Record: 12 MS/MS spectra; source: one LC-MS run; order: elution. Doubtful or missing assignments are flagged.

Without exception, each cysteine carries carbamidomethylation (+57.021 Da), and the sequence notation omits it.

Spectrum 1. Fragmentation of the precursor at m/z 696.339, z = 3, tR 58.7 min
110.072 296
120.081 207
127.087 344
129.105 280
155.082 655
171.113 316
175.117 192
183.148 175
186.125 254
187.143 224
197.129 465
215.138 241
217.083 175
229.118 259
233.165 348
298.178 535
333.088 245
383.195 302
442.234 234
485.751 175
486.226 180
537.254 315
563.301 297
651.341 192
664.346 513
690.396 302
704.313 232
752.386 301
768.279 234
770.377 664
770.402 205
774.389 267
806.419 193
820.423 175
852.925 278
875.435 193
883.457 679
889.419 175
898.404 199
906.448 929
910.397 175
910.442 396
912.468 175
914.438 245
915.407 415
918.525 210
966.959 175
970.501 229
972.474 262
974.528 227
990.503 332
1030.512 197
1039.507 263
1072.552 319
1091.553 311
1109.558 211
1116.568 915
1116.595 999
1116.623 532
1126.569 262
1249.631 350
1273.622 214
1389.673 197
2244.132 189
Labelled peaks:
m/z 175.117: y1 +R
m/z 906.448: y8
m/z 1116.595: y10 +PI
m/z 852.925: y15(2+)
m/z 910.442: y16(2+) +D
m/z 155.082: b2 +GP
m/z 383.195: b4 +ID
m/z 486.226: b9(2+)
m/z 889.419: y8-17
m/z 898.404: b17-18(2+)
m/z 127.087: a2
m/z 298.178: PIS internal
m/z 333.088: DCG internal
Match: GPIDCGWGKPISESLESVR
P(correct): 0.90
Matched intensity: 27% | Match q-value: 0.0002 | Organism: Pan troglodytes | Observed mass: 2085.995 Da

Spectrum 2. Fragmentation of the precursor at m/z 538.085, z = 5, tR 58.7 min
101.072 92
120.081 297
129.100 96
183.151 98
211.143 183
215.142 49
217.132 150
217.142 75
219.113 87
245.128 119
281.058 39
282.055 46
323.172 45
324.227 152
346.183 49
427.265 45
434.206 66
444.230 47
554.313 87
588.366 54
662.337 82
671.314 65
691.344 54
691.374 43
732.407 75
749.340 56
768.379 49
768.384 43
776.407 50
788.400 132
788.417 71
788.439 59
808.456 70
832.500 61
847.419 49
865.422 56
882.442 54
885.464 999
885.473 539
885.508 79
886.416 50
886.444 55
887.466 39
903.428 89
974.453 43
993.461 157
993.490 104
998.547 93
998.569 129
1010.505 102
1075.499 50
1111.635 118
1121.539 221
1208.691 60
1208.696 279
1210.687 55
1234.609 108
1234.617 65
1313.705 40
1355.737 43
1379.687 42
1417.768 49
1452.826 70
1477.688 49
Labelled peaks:
m/z 554.313: y4
m/z 691.374: y5 +H
m/z 346.183: y5(2+)
m/z 788.417: y6 +P
m/z 885.473: y7 +P
m/z 998.547: y8 +L
m/z 1111.635: y9 +L
m/z 1208.691: y10 +P
m/z 1355.737: y11 +F
m/z 1452.826: y12 +P
m/z 219.113: b2 +FA
m/z 671.314: b6
m/z 768.379: b7 +P
m/z 865.422: b8 +P
m/z 993.490: b9 +Q
m/z 1121.539: b10 +Q
m/z 1234.617: b11 +L
m/z 788.400: b14(2+) +PFP
m/z 847.419: b8-18
m/z 323.172: PPQ internal
m/z 324.227: PLL internal
m/z 101.072: imm. Q
m/z 120.081: imm. F
Match: FAIDHSPPQQLPFPLLPPHHIER
P(correct): 0.99
Matched intensity: 39% | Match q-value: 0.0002 | Observed mass: 2685.389 Da

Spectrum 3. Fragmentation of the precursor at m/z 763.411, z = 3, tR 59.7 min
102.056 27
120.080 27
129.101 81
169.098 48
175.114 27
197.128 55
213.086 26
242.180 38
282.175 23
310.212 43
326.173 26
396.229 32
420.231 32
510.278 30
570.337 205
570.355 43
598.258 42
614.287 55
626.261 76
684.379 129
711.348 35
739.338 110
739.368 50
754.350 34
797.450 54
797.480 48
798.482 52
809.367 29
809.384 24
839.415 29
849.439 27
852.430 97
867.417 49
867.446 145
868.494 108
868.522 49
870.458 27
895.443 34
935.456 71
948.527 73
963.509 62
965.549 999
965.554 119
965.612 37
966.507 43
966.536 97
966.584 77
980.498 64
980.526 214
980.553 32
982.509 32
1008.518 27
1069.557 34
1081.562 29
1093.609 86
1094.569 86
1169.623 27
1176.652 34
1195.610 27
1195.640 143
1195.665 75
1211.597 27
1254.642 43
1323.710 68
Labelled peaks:
m/z 570.337: y5
m/z 684.379: y6 +N
m/z 797.450: y7 +L
m/z 868.494: y8 +A
m/z 965.554: y9 +P
m/z 1195.640: y11 +TE
m/z 614.287: b5
m/z 867.446: b8 +GPV
m/z 980.526: b9 +L
m/z 1093.609: b10 +I
m/z 1323.710: b12 +TE
m/z 948.527: y9-17
m/z 966.507: y18-18(2+)
m/z 849.439: b8-18
m/z 963.509: b9-17
m/z 1176.652: b11-18
m/z 310.212: PVL internal
m/z 626.261: PCDGPV internal
m/z 102.056: imm. E
Match: LKPCDGPVLITEPALNPLANR
P(correct): 0.90
Matched intensity: 36% | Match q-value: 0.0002 | Organism: Pan troglodytes | Observed mass: 2287.211 Da

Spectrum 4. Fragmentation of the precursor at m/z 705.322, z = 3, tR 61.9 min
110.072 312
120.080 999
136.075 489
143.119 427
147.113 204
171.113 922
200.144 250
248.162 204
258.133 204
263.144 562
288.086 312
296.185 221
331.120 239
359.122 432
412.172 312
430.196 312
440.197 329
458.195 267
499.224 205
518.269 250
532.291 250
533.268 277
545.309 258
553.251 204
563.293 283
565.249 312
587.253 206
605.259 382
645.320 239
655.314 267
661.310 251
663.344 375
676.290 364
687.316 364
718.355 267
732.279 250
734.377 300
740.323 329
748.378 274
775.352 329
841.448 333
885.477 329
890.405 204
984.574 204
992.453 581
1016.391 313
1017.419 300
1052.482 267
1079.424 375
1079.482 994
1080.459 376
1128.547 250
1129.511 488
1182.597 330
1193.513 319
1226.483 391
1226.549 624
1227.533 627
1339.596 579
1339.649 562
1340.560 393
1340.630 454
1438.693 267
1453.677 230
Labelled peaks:
m/z 147.113: y1 +K
m/z 248.162: y2 +T
m/z 532.291: y4 +HF
m/z 1079.482: y9
m/z 1226.549: y10 +F
m/z 1339.596: y11 +L
m/z 1438.693: y12 +V
m/z 171.113: b2 +VA
m/z 605.259: b6
m/z 676.290: b7 +A
m/z 775.352: b8 +V
m/z 1453.677: b14
m/z 258.133: y4-17(2+)
m/z 430.196: y7-18(2+)
m/z 661.310: y11-18(2+)
m/z 890.405: y16-17(2+)
m/z 587.253: b6-18
m/z 143.119: a2
m/z 288.086: DGD internal
m/z 359.122: DGDA internal
m/z 110.072: imm. H
m/z 120.080: imm. F
Match: VAFDGDAVLFSDESEHFTK
P(correct): 0.99
Matched intensity: 39% | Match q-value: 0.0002 | Observed mass: 2112.944 Da

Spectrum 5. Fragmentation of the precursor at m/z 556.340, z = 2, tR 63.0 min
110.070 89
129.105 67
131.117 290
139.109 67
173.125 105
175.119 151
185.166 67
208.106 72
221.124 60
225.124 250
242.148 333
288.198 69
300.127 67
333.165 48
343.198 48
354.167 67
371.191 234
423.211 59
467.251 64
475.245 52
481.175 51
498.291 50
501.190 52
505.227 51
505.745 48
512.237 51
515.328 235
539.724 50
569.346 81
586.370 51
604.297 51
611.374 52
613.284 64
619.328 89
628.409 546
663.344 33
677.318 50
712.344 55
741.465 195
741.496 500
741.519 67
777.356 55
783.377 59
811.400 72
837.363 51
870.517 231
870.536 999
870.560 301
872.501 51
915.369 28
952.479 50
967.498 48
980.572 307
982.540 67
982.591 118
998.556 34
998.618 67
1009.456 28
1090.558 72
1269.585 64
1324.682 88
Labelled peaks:
m/z 175.119: y1 +R
m/z 288.198: y2 +L
m/z 515.328: y4 +NL
m/z 628.409: y5 +L
m/z 741.496: y6 +I
m/z 870.536: y7 +E
m/z 998.618: y8 +Q
m/z 242.148: b2 +LQ
m/z 371.191: b3 +E
m/z 980.572: y8-18
m/z 225.124: b2-17
m/z 354.167: b3-17
m/z 467.251: b4-17
m/z 343.198: a3
Match: LQEILNLLR
P(correct): 0.99
Matched intensity: 52% | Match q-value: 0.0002 | Observed mass: 1110.665 Da

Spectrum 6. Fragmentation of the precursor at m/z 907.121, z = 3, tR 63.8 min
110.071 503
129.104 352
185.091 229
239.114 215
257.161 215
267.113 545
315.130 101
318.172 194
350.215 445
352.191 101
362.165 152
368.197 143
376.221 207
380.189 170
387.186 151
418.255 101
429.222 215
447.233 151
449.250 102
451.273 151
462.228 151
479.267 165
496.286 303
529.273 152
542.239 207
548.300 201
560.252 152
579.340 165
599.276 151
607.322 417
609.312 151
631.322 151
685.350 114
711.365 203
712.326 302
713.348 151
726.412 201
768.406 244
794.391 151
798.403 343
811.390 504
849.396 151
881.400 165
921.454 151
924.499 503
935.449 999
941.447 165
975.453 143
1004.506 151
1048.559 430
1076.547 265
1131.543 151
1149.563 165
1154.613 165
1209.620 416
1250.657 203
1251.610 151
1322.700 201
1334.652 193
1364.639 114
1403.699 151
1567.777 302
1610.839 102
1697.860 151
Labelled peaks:
m/z 376.221: y3 +TQK
m/z 548.300: y5 +TA
m/z 711.365: y6 +Y
m/z 798.403: y7 +S
m/z 935.449: y8 +H
m/z 1048.559: y9 +I
m/z 1250.657: y11 +TT
m/z 1567.777: y14 +GLM(+15.99)
m/z 350.215: b3 +VIH
m/z 479.267: b4 +E
m/z 607.322: b5 +Q
m/z 924.499: b8 +FGI
m/z 1209.620: b11 +VEG
m/z 1322.700: b12 +L
m/z 129.104: y1-18
m/z 257.161: y2-18
m/z 794.391: b7-17
m/z 542.239: HEQF internal
m/z 110.071: imm. H
Match: VIHEQFGIVEGLM(+15.99)TTIHSYTATQK
P(correct): 0.99
Matched intensity: 44% | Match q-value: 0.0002 | Organism: Pan troglodytes | Observed mass: 2718.341 Da

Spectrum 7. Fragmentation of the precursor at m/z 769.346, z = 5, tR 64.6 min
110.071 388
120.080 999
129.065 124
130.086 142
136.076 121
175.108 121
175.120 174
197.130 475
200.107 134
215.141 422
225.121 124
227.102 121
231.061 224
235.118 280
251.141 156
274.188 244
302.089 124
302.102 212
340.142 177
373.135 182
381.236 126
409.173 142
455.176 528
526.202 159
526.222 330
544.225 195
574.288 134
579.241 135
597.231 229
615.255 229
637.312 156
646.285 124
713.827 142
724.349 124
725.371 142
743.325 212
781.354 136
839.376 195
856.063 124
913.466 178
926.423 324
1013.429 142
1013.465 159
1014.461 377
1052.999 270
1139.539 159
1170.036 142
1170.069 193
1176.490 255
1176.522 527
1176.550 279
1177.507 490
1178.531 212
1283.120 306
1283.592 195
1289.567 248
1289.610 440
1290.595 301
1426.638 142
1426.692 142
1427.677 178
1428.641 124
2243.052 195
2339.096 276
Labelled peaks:
m/z 175.120: y1 +R
m/z 274.188: y2 +V
m/z 724.349: y6
m/z 839.376: y7 +D
m/z 926.423: y8 +S
m/z 1013.465: y9 +S
m/z 1176.522: y10 +Y
m/z 1289.610: y11 +I
m/z 1426.638: y12 +H
m/z 713.827: y12(2+)
m/z 1052.999: y18(2+)
m/z 2339.096: y20 +PH
m/z 1170.069: y20(2+)
m/z 1283.120: y22(2+) +PE
m/z 544.225: b5
m/z 615.255: b6 +A
m/z 743.325: b7 +Q
m/z 225.121: b2-18
m/z 455.176: b4-18
m/z 526.222: b5-18
m/z 215.141: a2
m/z 227.102: PE internal
m/z 231.061: DD internal
m/z 235.118: PH internal
m/z 373.135: DDAA internal
m/z 110.071: imm. H
m/z 120.080: imm. F
m/z 136.076: imm. Y
Match: EIDDAAQFATTDPEPHLEELGHHIYSSDSSFEVR
P(correct): 0.90
Matched intensity: 53% | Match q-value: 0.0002 | Observed mass: 3841.694 Da

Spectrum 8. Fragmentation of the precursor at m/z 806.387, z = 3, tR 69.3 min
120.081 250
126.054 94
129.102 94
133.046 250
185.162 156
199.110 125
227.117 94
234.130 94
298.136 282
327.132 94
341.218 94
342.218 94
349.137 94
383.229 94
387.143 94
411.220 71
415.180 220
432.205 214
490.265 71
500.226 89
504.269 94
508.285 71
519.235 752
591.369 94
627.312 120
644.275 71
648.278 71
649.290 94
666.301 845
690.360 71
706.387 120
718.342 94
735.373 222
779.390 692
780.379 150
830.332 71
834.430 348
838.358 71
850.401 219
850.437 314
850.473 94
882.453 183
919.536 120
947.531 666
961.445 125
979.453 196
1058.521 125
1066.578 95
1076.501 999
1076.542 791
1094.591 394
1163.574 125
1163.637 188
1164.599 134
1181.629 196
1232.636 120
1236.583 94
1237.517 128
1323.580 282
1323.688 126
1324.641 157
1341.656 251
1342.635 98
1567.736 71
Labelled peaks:
m/z 432.205: y3 +PCR
m/z 519.235: y4 +S
m/z 666.301: y5 +F
m/z 779.390: y6 +L
m/z 850.437: y7 +A
m/z 979.453: y8 +E
m/z 1076.501: y9 +P
m/z 1323.580: y11 +SC
m/z 341.218: b3 +VIQ
m/z 591.369: b5 +LH
m/z 706.387: b6 +D
m/z 834.430: b7 +Q
m/z 947.531: b8 +L
m/z 1094.591: b9 +F
m/z 1181.629: b10 +S
m/z 1341.656: b11 +C
m/z 1567.736: b13 +PE
m/z 415.180: y3-17
m/z 961.445: y8-18
m/z 1058.521: y9-18
m/z 1163.637: b10-18
m/z 1164.599: b10-17
m/z 1324.641: b11-17
m/z 185.162: a2
m/z 919.536: a8
m/z 411.220: PEAL internal
m/z 120.081: imm. F
Match: VIQLHDQLFSCPEALFSPCR
P(correct): 0.99
Matched intensity: 62% | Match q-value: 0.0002 | Organism: Pan troglodytes | Observed mass: 2416.139 Da

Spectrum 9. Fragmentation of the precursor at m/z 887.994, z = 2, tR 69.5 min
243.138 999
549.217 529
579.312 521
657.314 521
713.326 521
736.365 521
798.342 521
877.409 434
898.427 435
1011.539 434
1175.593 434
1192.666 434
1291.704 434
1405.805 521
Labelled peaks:
m/z 1192.666: y10
m/z 1291.704: y11 +V
m/z 243.138: b2 +LE
Match: LEQLVNVTDNLLIYK
P(correct): 0.60
Observed mass: 1773.973 Da

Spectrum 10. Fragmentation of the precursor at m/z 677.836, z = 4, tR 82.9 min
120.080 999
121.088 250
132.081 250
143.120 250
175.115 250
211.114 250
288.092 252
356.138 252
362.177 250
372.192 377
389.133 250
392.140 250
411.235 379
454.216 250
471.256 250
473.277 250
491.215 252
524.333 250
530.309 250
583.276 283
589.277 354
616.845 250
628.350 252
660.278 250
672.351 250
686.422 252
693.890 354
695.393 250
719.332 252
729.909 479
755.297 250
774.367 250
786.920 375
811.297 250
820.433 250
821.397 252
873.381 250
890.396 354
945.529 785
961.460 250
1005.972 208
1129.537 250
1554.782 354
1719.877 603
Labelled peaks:
m/z 524.333: y4
m/z 945.529: y8
m/z 473.277: y8(2+)
m/z 693.890: y13(2+)
m/z 786.920: y15(2+) +DA
m/z 1719.877: y16 +F
m/z 890.396: b8
m/z 873.381: b8-17
m/z 491.215: VEDF internal
m/z 120.080: imm. F
Match: DGNLVEDFVFDAGVGDIGNHILHVR
P(correct): 0.90
Matched intensity: 33% | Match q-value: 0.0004 | Organism: Pan troglodytes | Observed mass: 2707.315 Da

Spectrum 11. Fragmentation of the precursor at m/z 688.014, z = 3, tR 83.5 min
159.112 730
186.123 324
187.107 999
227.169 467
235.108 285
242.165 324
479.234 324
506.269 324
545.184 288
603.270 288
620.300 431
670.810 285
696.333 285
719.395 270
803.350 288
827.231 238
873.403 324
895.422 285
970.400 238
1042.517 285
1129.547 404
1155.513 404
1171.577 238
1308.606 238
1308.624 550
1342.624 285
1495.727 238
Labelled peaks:
m/z 506.269: y4
m/z 620.300: y5 +N
m/z 895.422: y7 +FQ
m/z 1042.517: y8 +F
m/z 1308.606: y10 +HE
m/z 187.107: b2 +SV
m/z 603.270: y5-17
m/z 873.403: y14-17(2+)
m/z 159.112: a2
Match: SVIQNVLHEFFQNPDFK
P(correct): 0.90
Matched intensity: 40% | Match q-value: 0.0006 | Observed mass: 2061.020 Da

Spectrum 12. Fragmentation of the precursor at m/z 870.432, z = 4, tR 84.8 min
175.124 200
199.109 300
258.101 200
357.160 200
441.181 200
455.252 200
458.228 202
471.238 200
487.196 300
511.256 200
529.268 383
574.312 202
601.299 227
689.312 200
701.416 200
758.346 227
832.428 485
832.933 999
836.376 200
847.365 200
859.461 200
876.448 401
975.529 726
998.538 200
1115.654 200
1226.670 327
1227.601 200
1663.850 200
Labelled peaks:
m/z 876.448: y7
m/z 975.529: y8 +V
m/z 1663.850: y14
m/z 832.428: y14(2+)
m/z 458.228: b5
m/z 529.268: b6 +A
m/z 1227.601: b12
m/z 511.256: b6-18
Match: AADVTAVEVEEIVDVGAFPPEDIHVPNIYVDR
P(correct): 0.60
Observed mass: 3477.699 Da

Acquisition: The study's record names Pan troglodytes and Pongo pygmaeus. Sample conditions: material: sperm cells. The proteins had been digested by trypsin. Which instrument? Orbitrap Fusion.